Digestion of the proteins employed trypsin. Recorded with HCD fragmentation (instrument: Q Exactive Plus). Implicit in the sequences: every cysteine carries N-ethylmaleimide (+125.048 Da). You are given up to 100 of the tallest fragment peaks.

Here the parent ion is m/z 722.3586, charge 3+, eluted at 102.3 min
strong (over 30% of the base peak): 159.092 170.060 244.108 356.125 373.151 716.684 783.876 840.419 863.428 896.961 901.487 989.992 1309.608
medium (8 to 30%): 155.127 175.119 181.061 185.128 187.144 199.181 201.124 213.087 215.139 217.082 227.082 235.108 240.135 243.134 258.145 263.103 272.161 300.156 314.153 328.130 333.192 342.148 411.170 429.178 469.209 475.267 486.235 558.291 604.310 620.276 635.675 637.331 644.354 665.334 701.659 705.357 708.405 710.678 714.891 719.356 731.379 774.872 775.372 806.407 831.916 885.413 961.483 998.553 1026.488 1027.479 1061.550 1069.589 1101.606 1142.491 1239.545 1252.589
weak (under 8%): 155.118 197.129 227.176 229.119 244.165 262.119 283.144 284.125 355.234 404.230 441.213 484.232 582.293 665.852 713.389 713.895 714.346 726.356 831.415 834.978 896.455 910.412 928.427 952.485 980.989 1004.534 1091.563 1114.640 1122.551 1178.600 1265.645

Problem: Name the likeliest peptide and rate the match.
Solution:
1) WGELIEKGPEYGTTEAAWK [99%]

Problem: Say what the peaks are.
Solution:
imm(W): 159.092
y18 2+: 989.992
y15 2+: 840.419
y16 2+: 896.961
y8: 863.428
parent-NH3 3+: 716.684
b3: 373.151
y12: 1309.608
b2: 244.108
y14 2+: 783.876
y13 2+: 719.356
y9: 1026.488
y17 2+: 961.483
y2: 333.192
y6: 705.357
y11: 1252.589
EK-H2O internal: 240.135
b4: 486.235
EL-CO internal: 215.139
y7: 806.407
y14-H2O 2+ isotope: 775.372
GEL internal: 300.156
y14-H2O 2+: 774.872
y4: 475.267
EL internal: 243.134
LI-CO internal: 199.181
EK internal: 258.145
y5: 604.310
y15-H2O 2+ isotope: 831.916
b8-NH3: 896.455
b10-NH3: 1122.551
GPE internal: 284.125
y17-H2O 2+: 952.485
y18-H2O 2+: 980.989
y3: 404.230
LI internal: 227.176
y15-H2O 2+: 831.415

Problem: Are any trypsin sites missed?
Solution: n = 1; after K7.